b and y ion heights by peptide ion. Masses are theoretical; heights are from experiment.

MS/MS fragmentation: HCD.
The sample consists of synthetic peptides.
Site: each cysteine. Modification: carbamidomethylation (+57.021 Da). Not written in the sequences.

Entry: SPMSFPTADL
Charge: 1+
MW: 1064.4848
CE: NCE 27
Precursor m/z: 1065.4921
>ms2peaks
mass 316.133 ab 3 label b(3)
mass 318.166 ab 1 label y(3)
mass 403.165 ab 7 label b(4)
mass 419.214 ab 1 label y(4)
mass 516.266 ab 100 label y(5)
mass 550.233 ab 16 label b(5)
mass 647.286 ab 2 label b(6)
mass 663.335 ab 17 label y(6)
mass 748.333 ab 4 label b(7)
mass 750.367 ab 3 label y(7)
mass 819.371 ab 9 label b(8)
mass 881.407 ab 1 label y(8)
mass 934.398 ab 10 label b(9)
mass 978.460 ab 2 label y(9)
//

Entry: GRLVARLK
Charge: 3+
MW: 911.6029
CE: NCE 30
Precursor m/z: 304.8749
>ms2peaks
mass 147.113 ab 7 label y(1)
mass 214.130 ab 66 label b(2)
mass 244.171 ab 1 label y(4)^2+
mass 260.197 ab 4 label y(2)
mass 293.705 ab 2 label y(5)^2+
mass 327.214 ab 100 label b(3)
mass 383.756 ab 2 label b(7)^2+
mass 416.298 ab 7 label y(3)
mass 426.282 ab 14 label b(4)
mass 428.298 ab 1 label y(7)^2+
mass 487.335 ab 48 label y(4)
mass 497.319 ab 11 label b(5)
mass 586.404 ab 9 label y(5)
mass 699.488 ab 1 label y(6)
//

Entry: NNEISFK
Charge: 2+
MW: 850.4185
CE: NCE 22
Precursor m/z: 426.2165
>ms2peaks
mass 147.113 ab 35 label y(1)
mass 229.093 ab 48 label b(2)
mass 294.181 ab 25 label y(2)
mass 358.136 ab 27 label b(3)
mass 369.195 ab 13 label y(6)^2+
mass 381.213 ab 100 label y(3)
mass 471.220 ab 2 label b(4)
mass 494.297 ab 75 label y(4)
mass 623.340 ab 94 label y(5)
mass 737.383 ab 39 label y(6)
//